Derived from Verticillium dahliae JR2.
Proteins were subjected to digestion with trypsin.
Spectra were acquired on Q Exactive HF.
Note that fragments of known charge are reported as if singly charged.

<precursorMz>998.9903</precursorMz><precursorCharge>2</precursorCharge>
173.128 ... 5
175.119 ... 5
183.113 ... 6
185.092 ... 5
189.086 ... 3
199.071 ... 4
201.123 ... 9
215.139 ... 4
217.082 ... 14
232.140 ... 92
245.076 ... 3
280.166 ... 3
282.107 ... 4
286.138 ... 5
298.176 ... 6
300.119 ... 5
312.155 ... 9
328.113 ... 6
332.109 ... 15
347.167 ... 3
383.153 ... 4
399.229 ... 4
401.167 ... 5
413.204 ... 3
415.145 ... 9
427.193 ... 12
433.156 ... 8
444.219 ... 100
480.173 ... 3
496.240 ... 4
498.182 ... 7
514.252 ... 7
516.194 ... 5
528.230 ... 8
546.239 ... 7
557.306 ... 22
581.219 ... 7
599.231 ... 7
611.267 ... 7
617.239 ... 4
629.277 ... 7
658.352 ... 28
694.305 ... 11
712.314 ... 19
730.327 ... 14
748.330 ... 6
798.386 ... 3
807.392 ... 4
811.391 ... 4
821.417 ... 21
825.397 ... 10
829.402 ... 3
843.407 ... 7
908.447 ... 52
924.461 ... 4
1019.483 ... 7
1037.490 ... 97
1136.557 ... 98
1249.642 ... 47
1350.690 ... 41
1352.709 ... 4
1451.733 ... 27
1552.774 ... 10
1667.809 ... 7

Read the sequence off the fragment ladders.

Since the precursor at m/z 998.9903 has charge 2+, its neutral mass is 1995.966 Da.

y fragments, read from the C-terminus, starting with one water and one proton (19.018):
y1 175.119: +156.101 = R
y2 232.140: +57.021 = G
y3 347.167: +115.027 = D
y4 444.219: +97.052 = P
y5 557.306: +113.087 = L/I
y6 658.352: +101.046 = T
y7 821.417: +163.065 = Y
y8 908.447: +87.030 = S
y9 1037.490: +129.043 = E
y10 1136.557: +99.067 = V
y11 1249.642: +113.085 = L/I
y12 1350.690: +101.048 = T
y13 1451.733: +101.043 = T
y14 1552.774: +101.041 = T
y15 1667.809: +115.035 = D
Step from the final y ion to the whole peptide (MH+): 329.16 = a gap that this step does not resolve

b ladder from the N-terminus, baseline proton = 1.007:
b2 201.123: +200.116 = a mass that would fit L/I + S, or T + V
b ion 546.239: +345.116 = a gap that this step does not resolve
b ion 748.330: +202.091 = a mass that would fit A + M, or T + T

Across the two ladders, b 201.123 to the complement of y 1667.809: 129.05 = E

Reading, N- to C-terminus: [200.116 Da]EDTTTLVESYTLPDGR (unresolved stretches are given as masses). L is written for L/I.

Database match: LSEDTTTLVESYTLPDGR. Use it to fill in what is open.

200.116: LS, 200.116 by calculation
Calculated mass 1995.964 Da; observed 1995.966 Da.

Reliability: 0.99
Assignments: 173.128 [a_2] | 175.119 [y_1] | 183.113 [b_2-H2O] | 189.086 [internal SE-CO] | 199.071 [internal SE-H2O] | 201.123 [b_2] | 215.139 [internal TL] | 217.082 [internal SE] | 232.140 [y_2] | 245.076 [internal ED] | 312.155 [b_3-H2O] | 332.109 [internal SED] | 347.167 [y_3] | 427.193 [y_4-NH3] | 433.156 [internal SEDT] | 444.219 [y_4] | 528.230 [b_5-H2O] | 546.239 [b_5] | 557.306 [y_5] | 629.277 [b_6-H2O] | 658.352 [y_6] | 730.327 [b_7-H2O] | 748.330 [b_7] | 821.417 [y_7] | 825.397 [y_15-H2O 2+] | 843.407 [b_8-H2O] | 908.447 [y_8] | 1019.483 [y_9-H2O] | 1037.490 [y_9] | 1136.557 [y_10] | 1249.642 [y_11] | 1350.690 [y_12] | 1451.733 [y_13] | 1552.774 [y_14] | 1667.809 [y_15]